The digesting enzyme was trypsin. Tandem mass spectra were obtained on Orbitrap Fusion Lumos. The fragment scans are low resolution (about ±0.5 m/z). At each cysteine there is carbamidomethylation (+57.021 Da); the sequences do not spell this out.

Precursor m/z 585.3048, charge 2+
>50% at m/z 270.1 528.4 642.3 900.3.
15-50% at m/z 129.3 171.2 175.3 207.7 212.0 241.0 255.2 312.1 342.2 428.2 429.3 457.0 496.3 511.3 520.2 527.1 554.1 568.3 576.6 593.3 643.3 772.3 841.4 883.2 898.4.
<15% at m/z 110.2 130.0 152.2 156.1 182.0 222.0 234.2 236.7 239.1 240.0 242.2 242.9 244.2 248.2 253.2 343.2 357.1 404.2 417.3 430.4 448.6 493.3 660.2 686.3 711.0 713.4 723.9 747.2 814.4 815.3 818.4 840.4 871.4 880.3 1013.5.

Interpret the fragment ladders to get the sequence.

In neutral form, the 2+ precursor at m/z 585.3048 has a mass of 1168.595 Da.

Reading the y ions from the C-terminus, with water plus a proton (19.018) as the start:
y1 175.3: +156.3 = R
y ion 457.0: +281.7 = unidentified residues
y ion 528.4: +71.4 = A
y ion 772.3: +243.9 = a gap that may be D + E, or F + P, or L/I + M, or M(+15.99) + P (this step gives no order)
y ion 900.3: +128.0 = K/Q
End of the y ladder to MH+: 269.3 = a gap that may be L/I + R (this step gives no order)

From a start of one proton (1.007), the b ions read from the N-terminal end:
b2 270.1: +269.1 = a gap that may be L/I + R (this step gives no order)
b4 527.1: +257.0 = a gap that may be A + W, or C(+57.02) + P, or E + K/Q, or R + T (this step gives no order)
b5 642.3: +115.2 = D
b6 713.4: +71.1 = A
b7 841.4: +128.0 = K/Q
b8 898.4: +57.0 = G
Subtracting water and the last b ion from MH+: 253.2 = a gap that may be P + R (this step gives no order)

Between the cleavages of b 527.1 and y 772.3, by the precursor mass: 128.8 = E
Between the cleavages of b 898.4 and y 175.3, by the precursor mass: 96.9 = P

Partial sequence: {269.1}(K/Q)EDA(K/Q)GPR.

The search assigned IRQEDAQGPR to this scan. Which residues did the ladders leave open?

Gap 269.1 -> IR (269.185)
Total: 1168.595 Da calculated, 1168.595 Da from the precursor.

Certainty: 99%
Fragment annotation: 528.4 (y5), 642.3 (b5), 270.1 (b2), 900.3 (y8), 576.6 (p-H2O++), 772.3 (y7), 527.1 (b4), 457.0 (y4), 898.4 (b8), 511.3 (y5-NH3), 175.3 (y1), 312.1 (y3-NH3), 841.4 (b7), 253.2 (b2-NH3), 880.3 (b8-H2O), 713.4 (b6)